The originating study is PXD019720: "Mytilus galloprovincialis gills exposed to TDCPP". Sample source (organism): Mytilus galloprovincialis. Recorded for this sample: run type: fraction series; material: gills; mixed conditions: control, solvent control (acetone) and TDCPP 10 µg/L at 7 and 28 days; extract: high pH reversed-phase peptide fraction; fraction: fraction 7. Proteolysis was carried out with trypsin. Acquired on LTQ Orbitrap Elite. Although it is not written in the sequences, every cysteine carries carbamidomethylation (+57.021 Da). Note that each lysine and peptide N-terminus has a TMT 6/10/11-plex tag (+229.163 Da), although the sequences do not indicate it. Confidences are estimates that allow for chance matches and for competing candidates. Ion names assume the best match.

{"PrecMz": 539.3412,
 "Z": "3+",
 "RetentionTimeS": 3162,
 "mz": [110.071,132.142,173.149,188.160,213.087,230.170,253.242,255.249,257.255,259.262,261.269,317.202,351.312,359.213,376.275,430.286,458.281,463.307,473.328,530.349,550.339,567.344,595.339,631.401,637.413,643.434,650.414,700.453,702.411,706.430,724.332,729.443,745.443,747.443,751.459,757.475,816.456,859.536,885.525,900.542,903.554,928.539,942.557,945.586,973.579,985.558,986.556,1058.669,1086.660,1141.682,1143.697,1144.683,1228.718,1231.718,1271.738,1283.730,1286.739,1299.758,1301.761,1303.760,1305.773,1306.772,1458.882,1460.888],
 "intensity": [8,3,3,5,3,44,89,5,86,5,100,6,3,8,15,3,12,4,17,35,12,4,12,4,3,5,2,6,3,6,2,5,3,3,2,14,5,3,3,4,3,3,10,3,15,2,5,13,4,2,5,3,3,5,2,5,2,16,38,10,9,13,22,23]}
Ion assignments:
376.275 → y1
473.328 → y2
530.349 → y3
643.434 → y4
700.453 → y5
757.475 → y6
885.525 → y7
942.557 → y8
650.414 → y9(2+)
317.202 → b1
859.536 → b4
973.579 → b6
1086.660 → b7
1143.697 → b8
945.586 → a6
1058.669 → a7
230.170 → whole tag
Proposed sequence: SKGQGGIGPK
Confidence: high
Modified residues: only the fixed ones
Molecular formula: C63[13C]12H129N16[15N]3O19
Theoretical neutral mass: 1615.0026 Da
Error: -0.5 ppm
Bond coverage: 9 of 9
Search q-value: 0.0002
Source protein: Transgelin (MGAL_10B074503, A0A8B6CWL2)
Organism: Mytilus galloprovincialis
Neutral mass: 1615.002 Da
Residues the ladder does not order: none